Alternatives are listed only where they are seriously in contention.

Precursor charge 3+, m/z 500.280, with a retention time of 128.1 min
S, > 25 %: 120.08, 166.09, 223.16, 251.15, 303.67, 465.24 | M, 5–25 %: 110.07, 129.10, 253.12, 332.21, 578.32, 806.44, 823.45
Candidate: HLVDLLDKIAQSF - 99%
Elemental formula: C69H111N17O20 | Calculated monoisotopic mass: 1497.8191 Da | Explained intensity: 76% | Protein's organism: Streptococcus mutans | Measured neutral mass: 1497.818 Da
Labelled peaks:
m/z 120.08: immonium F
m/z 166.09: y1
m/z 465.24: b4
m/z 251.15: b2
m/z 223.16: a2
m/z 110.07: immonium H
m/z 578.32: b5
m/z 806.44: b7
m/z 332.21: b3-H2O
m/z 253.12: y2

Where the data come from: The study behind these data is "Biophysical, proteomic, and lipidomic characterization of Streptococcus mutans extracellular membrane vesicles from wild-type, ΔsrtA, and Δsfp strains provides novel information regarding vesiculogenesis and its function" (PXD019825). Derived from Streptococcus mutans serotype C. Sample conditions: material: cytoplasmic membrane; medium: Terleckyj defined medium; genotype: wild type. The digest was prepared with trypsin. Instrument = Q Exactive HF.